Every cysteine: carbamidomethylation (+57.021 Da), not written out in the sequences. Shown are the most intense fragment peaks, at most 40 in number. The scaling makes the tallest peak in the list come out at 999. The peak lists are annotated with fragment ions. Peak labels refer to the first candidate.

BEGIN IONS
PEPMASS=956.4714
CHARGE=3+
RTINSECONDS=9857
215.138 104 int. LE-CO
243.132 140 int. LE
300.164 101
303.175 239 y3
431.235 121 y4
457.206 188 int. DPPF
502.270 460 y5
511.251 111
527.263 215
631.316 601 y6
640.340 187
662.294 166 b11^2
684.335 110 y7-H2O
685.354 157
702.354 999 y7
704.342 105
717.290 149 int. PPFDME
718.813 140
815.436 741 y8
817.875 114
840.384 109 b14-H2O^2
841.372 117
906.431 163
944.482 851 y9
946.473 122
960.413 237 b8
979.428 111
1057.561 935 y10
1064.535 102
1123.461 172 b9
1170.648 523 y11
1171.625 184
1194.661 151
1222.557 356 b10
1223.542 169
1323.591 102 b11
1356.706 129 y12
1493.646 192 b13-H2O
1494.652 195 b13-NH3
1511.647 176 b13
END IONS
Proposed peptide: KDPPFDMEYVTSTWLLELAEAQGAR, probability 99%
Mods: none
Monoisotopic mass: 2866.3847 Da
Precursor error: +2.7 ppm
Explained intensity: 78%

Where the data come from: The biological material was derived from Cupriavidus metallidurans CH34. Sample conditions: medium: Tris-buffered mineral salt medium with sodium gluconate. Protein cleavage by trypsin. Which instrument and fragmentation? Orbitrap Exploris 480 and HCD.